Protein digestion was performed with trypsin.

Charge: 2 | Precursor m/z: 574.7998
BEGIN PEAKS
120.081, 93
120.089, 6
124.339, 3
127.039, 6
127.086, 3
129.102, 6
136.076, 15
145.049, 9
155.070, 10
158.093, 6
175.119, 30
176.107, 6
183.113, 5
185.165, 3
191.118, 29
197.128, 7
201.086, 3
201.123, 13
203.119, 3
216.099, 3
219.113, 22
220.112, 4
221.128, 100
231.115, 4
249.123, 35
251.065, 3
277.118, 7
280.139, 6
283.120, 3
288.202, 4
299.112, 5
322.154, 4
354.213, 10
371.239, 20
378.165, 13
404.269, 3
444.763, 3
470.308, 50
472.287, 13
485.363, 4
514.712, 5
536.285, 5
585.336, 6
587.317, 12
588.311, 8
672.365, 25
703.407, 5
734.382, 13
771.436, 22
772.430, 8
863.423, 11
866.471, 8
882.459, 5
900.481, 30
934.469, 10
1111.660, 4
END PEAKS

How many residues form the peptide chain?
Residue count: 10.

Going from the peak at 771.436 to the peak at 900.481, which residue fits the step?
The observed gap, 129.045, agrees with the residue mass of glutamate (E), 129.043.

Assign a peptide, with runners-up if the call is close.
TFEVSDVPVR
Confidence: 99%

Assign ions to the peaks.
120.08: immonium F; 158.09: y1-NH3; 175.12: y1; 197.13: VP internal; 221.13: a2; 231.12: b2-H2O; 249.12: b2; 277.12: FE internal; 354.21: y3-NH3; 371.24: y3; 378.17: b3; 470.31: y4; 585.34: y5; 672.37: y6; 771.44: y7; 882.46: y8-H2O; 900.48: y8

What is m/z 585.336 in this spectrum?
m/z 585.336: y5, the last 5 residues (DVPVR), charge 1+.